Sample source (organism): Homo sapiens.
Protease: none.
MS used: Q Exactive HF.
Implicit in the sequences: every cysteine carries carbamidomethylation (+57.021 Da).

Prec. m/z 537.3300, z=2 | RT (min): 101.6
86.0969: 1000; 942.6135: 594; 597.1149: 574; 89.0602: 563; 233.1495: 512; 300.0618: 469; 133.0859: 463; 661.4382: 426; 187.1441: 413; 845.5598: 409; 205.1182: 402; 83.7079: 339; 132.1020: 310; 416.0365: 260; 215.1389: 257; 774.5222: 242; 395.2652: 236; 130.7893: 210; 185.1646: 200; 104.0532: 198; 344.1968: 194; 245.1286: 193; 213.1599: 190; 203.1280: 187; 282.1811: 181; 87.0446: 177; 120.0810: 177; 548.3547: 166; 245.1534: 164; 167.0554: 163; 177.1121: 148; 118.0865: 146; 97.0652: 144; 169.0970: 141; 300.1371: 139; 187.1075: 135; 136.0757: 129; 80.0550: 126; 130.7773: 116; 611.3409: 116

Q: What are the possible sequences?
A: MPAILLLRF
Confidence in the match: 0.99

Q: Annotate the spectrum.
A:
86.0969  imm L/I
104.0532  imm M
120.0810  imm F
282.1811  PAI internal
300.1371  b3
395.2652  PAIL internal
548.3547  y4
661.4382  y5
774.5222  y6
845.5598  y7
942.6135  y8

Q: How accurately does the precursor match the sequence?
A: m/z calculated: 537.3306. Resulting error: -1.2 ppm.